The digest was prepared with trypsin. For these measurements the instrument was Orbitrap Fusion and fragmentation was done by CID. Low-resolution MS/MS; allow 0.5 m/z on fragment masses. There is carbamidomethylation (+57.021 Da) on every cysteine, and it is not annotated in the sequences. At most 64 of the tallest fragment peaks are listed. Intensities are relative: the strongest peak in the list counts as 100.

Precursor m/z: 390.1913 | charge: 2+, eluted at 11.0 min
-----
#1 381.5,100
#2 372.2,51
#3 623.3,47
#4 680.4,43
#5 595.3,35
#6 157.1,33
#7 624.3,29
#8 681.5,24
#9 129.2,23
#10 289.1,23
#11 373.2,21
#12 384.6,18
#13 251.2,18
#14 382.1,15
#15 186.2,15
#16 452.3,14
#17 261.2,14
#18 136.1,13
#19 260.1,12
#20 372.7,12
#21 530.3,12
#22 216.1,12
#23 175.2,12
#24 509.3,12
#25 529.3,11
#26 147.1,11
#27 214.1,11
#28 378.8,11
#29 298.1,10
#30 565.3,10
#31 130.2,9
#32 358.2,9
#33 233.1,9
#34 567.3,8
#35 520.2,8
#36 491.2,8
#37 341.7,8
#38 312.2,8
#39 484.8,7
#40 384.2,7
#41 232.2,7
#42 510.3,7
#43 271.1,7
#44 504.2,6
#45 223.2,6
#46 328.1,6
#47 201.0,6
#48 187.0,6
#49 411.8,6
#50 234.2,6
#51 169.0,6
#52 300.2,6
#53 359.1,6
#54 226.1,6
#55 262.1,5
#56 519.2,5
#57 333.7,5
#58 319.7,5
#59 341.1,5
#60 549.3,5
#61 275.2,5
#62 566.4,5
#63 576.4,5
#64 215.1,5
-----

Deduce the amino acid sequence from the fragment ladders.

Precursor neutral mass is 778.368 Da (m/z 390.1913, charge state 2+).

With water plus a proton (19.018) as the starting point, the y ladder from the C-terminus reads:
y1 175.2: +156.2 = R
y2 232.2: +57.0 = G
y3 289.1: +56.9 = G
y4 452.3: +163.2 = Y
y5 509.3: +57.0 = G
y? 623.3: +114.0 = tentatively N, or G + G
y? 680.4: +57.1 = G
From the final y ion to the whole peptide (MH+): 99.0 = V

Putting the steps together: VG<gap 114.0>GYGGR. This is not a full sequence.

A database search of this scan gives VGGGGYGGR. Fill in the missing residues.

114.0: GG, 114.043 by calculation
The whole peptide comes to 778.372 Da, against 778.368 measured.

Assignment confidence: firm, 99%
Ion assignments:
| m/z | ion |
|---|---|
| 175.2 | y1 |
| 232.2 | y2 |
| 289.1 | y3 |
| 452.3 | y4 |
| 509.3 | y5 |
| 623.3 | y7 |
| 312.2 | y7 2+ |
| 680.4 | y8 |
| 157.1 | b2 |
| 549.3 | y6-NH3 |
| 530.3 | b7-H2O |
| 129.2 | a2 |
| 186.2 | a3 |
| 300.2 | a5 |
| 381.5 | precursor-H2O 2+ |
| 136.1 | immonium Y |
| 681.5 | y8 13C |